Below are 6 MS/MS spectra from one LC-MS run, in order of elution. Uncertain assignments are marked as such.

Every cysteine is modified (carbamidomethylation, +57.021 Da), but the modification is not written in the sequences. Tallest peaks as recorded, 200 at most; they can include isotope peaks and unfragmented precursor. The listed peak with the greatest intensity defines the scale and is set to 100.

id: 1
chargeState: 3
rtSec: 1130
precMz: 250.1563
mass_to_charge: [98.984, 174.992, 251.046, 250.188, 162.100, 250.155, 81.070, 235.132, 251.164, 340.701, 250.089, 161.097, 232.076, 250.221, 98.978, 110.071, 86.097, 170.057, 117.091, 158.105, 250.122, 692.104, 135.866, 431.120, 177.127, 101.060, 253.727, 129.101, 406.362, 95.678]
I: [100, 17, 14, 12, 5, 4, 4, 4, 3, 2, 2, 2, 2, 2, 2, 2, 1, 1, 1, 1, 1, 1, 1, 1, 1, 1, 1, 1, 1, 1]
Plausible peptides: no peptide assigned

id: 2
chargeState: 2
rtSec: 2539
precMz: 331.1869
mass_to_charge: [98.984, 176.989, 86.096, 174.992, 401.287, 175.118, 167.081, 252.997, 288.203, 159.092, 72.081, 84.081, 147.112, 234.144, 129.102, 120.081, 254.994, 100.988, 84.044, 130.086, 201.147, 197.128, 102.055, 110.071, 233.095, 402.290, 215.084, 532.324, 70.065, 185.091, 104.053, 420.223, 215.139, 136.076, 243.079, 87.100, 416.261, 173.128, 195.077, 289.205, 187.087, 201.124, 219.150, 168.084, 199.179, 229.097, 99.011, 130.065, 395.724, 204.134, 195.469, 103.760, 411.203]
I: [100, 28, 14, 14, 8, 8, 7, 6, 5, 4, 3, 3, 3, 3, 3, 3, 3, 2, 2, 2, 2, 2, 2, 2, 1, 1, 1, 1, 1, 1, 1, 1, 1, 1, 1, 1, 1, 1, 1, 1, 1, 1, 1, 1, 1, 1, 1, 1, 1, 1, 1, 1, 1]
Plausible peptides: not identified

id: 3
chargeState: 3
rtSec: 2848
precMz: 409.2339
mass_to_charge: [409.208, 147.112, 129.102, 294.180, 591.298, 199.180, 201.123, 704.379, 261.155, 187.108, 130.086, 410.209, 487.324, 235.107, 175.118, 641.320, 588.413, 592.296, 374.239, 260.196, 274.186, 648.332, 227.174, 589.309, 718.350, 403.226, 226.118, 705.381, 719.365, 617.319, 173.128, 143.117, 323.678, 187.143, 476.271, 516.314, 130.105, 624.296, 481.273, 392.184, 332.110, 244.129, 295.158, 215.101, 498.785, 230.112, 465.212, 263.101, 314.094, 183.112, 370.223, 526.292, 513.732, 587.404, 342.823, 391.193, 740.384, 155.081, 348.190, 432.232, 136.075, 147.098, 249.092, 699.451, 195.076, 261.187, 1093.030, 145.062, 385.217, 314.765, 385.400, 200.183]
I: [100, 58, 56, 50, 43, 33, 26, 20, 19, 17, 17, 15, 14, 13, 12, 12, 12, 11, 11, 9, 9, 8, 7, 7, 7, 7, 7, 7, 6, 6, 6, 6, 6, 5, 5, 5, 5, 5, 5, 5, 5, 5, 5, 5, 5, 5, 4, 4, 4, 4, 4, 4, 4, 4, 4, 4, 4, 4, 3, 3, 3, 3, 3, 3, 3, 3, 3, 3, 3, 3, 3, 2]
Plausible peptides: not identified

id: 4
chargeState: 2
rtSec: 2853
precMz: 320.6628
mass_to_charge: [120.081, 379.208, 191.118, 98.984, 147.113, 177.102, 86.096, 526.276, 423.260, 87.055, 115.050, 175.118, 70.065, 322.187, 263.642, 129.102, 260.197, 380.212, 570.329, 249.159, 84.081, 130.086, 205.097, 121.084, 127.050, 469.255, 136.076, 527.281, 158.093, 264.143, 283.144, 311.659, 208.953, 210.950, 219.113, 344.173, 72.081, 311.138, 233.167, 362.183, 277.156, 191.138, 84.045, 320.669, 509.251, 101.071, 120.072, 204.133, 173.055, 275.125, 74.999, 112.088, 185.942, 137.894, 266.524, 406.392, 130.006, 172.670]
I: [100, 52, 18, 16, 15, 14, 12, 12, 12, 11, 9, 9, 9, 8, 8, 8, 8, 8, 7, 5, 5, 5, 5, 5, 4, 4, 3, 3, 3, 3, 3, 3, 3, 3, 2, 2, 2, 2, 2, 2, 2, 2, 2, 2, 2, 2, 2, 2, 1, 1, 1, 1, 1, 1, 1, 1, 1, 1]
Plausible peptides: no peptide assigned

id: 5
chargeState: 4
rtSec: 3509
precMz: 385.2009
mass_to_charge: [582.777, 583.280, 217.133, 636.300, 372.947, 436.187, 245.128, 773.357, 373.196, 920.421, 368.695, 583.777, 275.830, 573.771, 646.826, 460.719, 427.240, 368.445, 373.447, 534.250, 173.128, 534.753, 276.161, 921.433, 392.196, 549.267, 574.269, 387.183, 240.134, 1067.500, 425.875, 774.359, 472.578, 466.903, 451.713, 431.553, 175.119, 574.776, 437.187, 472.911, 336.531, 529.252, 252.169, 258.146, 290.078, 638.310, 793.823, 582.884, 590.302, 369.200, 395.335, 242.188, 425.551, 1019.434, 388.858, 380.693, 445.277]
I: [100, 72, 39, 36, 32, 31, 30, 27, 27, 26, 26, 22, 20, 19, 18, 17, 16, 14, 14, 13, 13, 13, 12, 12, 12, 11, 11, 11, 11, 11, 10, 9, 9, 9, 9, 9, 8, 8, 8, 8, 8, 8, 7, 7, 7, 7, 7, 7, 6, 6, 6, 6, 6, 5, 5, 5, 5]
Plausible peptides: unidentified

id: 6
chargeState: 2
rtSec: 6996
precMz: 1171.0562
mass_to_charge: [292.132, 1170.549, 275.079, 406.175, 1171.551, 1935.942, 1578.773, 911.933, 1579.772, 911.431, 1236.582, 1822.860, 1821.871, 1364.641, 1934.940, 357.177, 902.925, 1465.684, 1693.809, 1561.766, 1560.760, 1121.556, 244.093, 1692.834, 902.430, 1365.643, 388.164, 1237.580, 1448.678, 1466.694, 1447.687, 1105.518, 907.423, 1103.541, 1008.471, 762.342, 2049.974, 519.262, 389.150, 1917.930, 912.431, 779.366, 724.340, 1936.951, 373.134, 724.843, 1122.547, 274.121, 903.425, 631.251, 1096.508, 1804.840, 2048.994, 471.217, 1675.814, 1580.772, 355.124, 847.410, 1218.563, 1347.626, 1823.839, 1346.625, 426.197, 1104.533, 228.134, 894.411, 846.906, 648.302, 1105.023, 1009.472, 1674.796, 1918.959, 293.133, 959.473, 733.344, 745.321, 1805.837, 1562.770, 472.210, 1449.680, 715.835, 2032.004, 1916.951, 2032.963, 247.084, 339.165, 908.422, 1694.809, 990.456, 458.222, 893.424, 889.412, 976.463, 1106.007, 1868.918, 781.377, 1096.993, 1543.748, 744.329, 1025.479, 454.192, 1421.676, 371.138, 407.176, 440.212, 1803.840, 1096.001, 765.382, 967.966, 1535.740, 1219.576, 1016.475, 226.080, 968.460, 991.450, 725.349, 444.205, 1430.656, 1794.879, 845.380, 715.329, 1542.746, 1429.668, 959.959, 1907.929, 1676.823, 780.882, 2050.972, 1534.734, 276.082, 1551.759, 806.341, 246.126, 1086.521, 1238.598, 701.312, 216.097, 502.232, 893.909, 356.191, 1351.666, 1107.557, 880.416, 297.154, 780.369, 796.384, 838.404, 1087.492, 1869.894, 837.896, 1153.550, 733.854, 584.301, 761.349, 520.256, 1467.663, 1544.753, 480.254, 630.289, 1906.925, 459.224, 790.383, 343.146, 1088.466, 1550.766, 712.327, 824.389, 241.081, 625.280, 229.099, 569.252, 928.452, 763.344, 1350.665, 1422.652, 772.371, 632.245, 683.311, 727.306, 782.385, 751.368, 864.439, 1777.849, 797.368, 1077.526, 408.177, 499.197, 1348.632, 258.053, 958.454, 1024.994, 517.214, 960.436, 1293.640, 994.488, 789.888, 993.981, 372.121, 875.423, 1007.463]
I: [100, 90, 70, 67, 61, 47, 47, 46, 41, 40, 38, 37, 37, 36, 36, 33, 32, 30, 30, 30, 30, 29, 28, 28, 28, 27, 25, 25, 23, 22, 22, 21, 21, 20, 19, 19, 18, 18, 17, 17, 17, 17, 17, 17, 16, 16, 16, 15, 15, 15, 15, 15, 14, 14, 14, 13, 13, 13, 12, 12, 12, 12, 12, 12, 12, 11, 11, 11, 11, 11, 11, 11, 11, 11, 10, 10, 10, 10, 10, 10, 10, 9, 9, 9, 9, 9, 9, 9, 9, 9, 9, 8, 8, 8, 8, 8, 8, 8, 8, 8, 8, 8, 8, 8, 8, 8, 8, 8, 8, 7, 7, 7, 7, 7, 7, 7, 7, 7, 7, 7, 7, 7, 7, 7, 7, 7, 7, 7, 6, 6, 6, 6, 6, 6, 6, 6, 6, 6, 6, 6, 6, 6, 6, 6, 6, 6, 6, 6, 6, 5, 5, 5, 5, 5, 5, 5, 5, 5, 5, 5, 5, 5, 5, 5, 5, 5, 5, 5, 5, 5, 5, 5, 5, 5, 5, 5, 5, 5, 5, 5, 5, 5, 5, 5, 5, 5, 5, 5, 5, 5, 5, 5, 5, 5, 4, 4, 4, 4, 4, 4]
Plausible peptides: none found
Seems to contain ions of: EENVGLHQTLDQTLNELNCI (2+, m/z 1170.56): y2 = 292.132, b3 = 373.134, y3 = 406.175, y4 = 519.262, y5 = 648.302, y6 = 762.342, b7 = 779.366, y7 = 875.423, b8 = 907.423, b9 = 1008.471, y9 = 1104.533, b10 = 1121.556, b11 = 1236.582, b12 = 1364.641, b13 = 1465.684, b14 = 1578.773, b16 = 1821.871, y16 = 1868.918, b17 = 1934.940, b18 = 2048.994

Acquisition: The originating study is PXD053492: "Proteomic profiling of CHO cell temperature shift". Derived from Cricetulus griseus. Sample conditions: strain: CHO-K1 (monoclonal antibody producing); material: cells; medium: SFM-II; treatment: 37 °C (no shift). Digestion was done with trypsin. Measured on Orbitrap Eclipse (HCD).